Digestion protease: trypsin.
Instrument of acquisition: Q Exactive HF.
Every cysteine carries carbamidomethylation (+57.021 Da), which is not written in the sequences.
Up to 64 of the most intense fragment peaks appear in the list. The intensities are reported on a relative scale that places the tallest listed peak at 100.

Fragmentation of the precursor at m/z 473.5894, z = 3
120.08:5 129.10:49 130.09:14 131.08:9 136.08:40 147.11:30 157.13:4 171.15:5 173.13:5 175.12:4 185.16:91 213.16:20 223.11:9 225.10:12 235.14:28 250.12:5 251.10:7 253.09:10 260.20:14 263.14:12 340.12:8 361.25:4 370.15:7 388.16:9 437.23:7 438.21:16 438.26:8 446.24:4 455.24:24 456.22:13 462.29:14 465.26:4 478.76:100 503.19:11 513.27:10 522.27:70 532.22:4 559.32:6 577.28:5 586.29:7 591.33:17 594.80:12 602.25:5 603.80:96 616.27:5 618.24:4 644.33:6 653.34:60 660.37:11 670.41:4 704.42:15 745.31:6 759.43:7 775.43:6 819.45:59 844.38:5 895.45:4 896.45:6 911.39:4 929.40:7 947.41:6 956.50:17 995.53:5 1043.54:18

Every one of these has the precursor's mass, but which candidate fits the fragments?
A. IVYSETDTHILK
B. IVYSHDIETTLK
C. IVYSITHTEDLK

The answer is B.

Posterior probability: 99%
Peak assignments:
  147.11 y_1 +K
  260.20 y_2 +L
  361.25 y_3 +T
  462.29 y_4 +T
  591.33 y_5 +E
  704.42 y_6 +I
  819.45 y_7 +D
  956.50 y_8 +H
  478.76 y_8++
  1043.54 y_9 +S
  522.27 y_9++
  603.80 y_10++ +Y
  653.34 y_11++ +V
  213.16 b_2 +IV
  129.10 y_1-H2O
  130.09 y_1-NH3
  513.27 y_9-H2O++
  594.80 y_10-H2O++
  644.33 y_11-H2O++
  185.16 a_2
  223.11 internal-YS-CO
  225.10 internal-SH
  235.14 internal-VY-CO
  251.10 internal-YS
  253.09 internal-HD
  263.14 internal-VY
  340.12 internal-SHD
  370.15 internal-YSH-H2O
  388.16 internal-YSH
  503.19 internal-YSHD
  136.08 Y immonium